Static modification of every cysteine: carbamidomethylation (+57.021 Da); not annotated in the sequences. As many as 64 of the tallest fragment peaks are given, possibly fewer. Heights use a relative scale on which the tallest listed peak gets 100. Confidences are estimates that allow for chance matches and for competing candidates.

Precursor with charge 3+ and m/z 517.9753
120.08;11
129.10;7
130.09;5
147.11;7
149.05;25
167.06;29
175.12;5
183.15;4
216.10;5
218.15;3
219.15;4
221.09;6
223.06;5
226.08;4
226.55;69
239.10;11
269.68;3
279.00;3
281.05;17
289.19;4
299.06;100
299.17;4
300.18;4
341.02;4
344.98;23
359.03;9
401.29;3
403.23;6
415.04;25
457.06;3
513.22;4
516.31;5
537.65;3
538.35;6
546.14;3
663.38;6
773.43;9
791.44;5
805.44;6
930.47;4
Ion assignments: {"Imm-F": 120.08, "b6": 773.43, "y4": 538.35, "y1": 175.12, "y3": 401.29, "y4++": 269.68}
Candidate peptides:
1. QRFVLELQHLLR	90%
Formula: C71H118N22O17; Theoretical neutral mass: 1550.9045 Da; Precursor error: -0.3 ppm; Share of listed intensity explained: 8%; Backbone bonds with an ion: 4 of 11; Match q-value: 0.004; Order not shown by the fragments: Q1-E6, L7-Q8

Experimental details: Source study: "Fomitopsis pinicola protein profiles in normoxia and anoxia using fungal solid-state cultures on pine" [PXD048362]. Sample origin: Fomitopsis pinicola. Protease: trypsin. MS/MS acquired on Orbitrap Exploris 480.